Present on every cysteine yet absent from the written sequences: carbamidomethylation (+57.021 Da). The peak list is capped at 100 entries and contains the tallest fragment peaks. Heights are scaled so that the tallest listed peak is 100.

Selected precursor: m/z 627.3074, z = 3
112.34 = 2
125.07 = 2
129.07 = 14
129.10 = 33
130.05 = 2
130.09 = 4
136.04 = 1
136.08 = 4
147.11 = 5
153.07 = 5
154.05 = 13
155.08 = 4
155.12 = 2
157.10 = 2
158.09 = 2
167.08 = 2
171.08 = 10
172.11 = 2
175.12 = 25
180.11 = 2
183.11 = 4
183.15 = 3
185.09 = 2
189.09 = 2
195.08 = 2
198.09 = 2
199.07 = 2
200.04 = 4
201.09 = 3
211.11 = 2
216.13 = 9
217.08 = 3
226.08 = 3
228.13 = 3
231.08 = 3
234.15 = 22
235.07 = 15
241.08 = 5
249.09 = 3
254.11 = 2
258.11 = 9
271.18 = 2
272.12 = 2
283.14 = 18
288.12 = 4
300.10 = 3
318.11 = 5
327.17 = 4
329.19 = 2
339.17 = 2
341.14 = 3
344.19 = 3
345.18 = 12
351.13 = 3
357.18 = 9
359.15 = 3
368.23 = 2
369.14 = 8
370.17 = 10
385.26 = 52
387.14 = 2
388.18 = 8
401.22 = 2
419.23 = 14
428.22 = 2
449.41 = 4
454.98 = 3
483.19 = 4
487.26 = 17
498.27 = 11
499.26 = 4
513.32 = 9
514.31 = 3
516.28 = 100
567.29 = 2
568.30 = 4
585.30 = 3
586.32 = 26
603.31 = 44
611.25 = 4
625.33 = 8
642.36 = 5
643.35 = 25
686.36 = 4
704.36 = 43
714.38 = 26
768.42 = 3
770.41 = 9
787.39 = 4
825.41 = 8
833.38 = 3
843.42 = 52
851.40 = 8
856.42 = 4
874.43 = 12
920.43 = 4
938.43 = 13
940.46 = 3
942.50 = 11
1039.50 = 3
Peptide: KSEAAVGAEVSM[+15.9949]TSPGQSK
How sure: almost certain
Mass error: +0.6 ppm
Bond coverage: 15 of 18
Source protein: Dual specificity tyrosine-phosphorylation-regulated kinase 4 (DYRK4, Q9NR20)
Position in protein: 488-506
Assigned peaks: [(516.28, "y5"), (843.42, "b9"), (603.31, "y6"), (704.36, "y7"), (129.10, "y1-H2O"), (586.32, "b6"), (714.38, "b8"), (643.35, "b7"), (234.15, "y2"), (283.14, "int(PGQ)"), (487.26, "b5"), (235.07, "int(SM[+15.9949])"), (129.07, "int(GA)"), (419.23, "y4"), (938.43, "y9"), (345.18, "b3"), (874.43, "y9-CH4SO"), (942.50, "b10"), (498.27, "y5-H2O"), (171.08, "int(TS-H2O)"), (370.17, "int(SPGQ)"), (216.13, "b2"), (357.18, "int(VGAE)"), (258.11, "int(GAE)"), (825.41, "b9-H2O"), (851.40, "y8"), (625.33, "b7-H2O"), (147.11, "y1"), (787.39, "y8-CH4SO"), (327.17, "b3-H2O"), (288.12, "int(SEA)"), (155.08, "int(PG)"), (130.09, "y1-NH3"), (201.09, "int(EA)"), (228.13, "int(AVG)"), (833.38, "y8-H2O"), (344.19, "y3-H2O"), (231.08, "int(M[+15.9949]T-H2O)"), (585.30, "y6-H2O"), (940.46, "prec^2"), (217.08, "int(SE)"), (249.09, "int(M[+15.9949]T)"), (199.07, "int(SE-H2O)"), (157.10, "int(VG)"), (254.11, "int(EAA-H2O)"), (401.22, "y4-H2O"), (272.12, "int(EAA)"), (185.09, "int(SP)"), (189.09, "int(TS)"), (167.08, "int(SP-H2O)")]

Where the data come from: Material from Homo sapiens was analysed. The protease here was trypsin. Fragmentation: HCD.